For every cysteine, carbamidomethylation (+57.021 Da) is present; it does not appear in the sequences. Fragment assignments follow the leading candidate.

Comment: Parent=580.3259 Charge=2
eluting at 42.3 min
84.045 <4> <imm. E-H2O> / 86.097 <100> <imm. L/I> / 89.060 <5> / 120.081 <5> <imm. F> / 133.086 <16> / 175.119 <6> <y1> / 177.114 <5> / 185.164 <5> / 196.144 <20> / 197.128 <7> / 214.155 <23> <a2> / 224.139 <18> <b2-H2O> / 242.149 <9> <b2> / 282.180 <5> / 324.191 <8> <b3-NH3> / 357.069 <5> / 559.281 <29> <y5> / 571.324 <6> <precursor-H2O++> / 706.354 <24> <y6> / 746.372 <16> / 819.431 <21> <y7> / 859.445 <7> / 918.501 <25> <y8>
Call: QIVIFPEGTR (0.99)
Monoisotopic mass: 1158.6397 Da
Explained intensity: 75%
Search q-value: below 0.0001
Protein's organism: Caulobacter vibrioides
Measured neutral mass: 1158.637 Da
Order not shown by the fragments: Q1-I2, P6-T9

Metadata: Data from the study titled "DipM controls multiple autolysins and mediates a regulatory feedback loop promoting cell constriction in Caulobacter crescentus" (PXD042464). Sample: Caulobacter vibrioides. Sample conditions: strain: NA1000 derivative; material: cells; extract: anti-FLAG co-immunoprecipitation after formaldehyde crosslinking. The proteins were cleaved with trypsin. Instrument = Q Exactive Plus; fragmentation = HCD.